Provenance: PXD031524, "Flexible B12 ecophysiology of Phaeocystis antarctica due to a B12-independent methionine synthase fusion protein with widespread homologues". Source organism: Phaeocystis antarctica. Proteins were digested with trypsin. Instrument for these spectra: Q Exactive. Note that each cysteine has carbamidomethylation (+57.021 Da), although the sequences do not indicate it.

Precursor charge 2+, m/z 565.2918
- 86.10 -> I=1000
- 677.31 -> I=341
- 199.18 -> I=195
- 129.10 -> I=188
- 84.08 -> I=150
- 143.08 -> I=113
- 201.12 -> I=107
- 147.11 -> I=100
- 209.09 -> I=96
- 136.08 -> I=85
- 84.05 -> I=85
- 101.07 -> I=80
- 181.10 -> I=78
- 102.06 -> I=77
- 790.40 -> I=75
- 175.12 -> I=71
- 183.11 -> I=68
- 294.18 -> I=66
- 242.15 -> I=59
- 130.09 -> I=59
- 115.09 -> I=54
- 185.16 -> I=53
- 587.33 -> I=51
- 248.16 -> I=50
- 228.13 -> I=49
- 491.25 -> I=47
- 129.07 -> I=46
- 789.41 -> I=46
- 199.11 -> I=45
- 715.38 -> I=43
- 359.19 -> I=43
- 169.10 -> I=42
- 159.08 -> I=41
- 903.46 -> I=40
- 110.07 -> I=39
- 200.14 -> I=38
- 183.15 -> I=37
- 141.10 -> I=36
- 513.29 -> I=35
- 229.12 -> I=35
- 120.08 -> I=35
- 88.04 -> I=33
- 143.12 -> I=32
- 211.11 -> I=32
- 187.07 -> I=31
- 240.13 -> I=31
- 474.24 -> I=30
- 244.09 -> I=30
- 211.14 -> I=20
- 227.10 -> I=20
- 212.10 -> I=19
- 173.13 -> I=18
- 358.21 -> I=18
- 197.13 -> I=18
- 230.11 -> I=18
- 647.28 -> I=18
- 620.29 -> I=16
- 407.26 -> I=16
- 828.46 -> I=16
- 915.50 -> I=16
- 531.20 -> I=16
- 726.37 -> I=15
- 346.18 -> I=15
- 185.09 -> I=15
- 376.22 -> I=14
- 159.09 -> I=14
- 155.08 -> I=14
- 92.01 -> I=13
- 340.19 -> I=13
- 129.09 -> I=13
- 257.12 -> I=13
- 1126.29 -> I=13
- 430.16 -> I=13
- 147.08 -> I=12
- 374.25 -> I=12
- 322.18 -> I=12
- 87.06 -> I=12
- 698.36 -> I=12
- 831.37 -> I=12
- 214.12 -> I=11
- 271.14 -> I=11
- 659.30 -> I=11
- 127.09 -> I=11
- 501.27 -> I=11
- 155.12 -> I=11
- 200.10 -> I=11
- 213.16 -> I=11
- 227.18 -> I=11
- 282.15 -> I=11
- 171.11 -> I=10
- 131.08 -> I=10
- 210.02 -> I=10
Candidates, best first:
#1 EPLIGEDQTK (99%)
Mass error: +2.5 ppm; Share of listed intensity explained: 63%; Protein: Major facilitator superfamily (MFS) profile domain-containing protein (PANT1444_LOCUS10284, A0A7S0EQ20); Residues: 6-15; Organism: Phaeocystis antarctica; Observed mass: 1128.569 Da; Order not fixed by the main ion series: E1-P2
Peaks accounted for: 86.10 immonium L/I; 677.31 y6+; 199.18 int LI-CO; 129.10 y1-H2O+; 84.08 immonium K-NH3; 147.11 y1+; 209.09 b2-H2O+; 84.05 immonium E-H2O; 101.07 immonium Q; 102.06 a1+; 790.40 y7+; 130.09 y1-NH3+; 248.16 y2+; 491.25 y4+; 199.11 a2+; 359.19 y3-NH3+; 159.08 int GE-CO; 183.15 int PL-CO; 88.04 immonium D; 143.12 int IG-CO; 187.07 int GE; 244.09 int DQ; 211.14 int PL; 227.10 b2+; 212.10 int QT-H2O; 358.21 y3-H2O+; 230.11 int QT; 620.29 y5+; 376.22 y3+; 340.19 b3+; 430.16 int GEDQ; 322.18 b3-H2O+; 659.30 y6-H2O+; 227.18 int LI; 171.11 int IG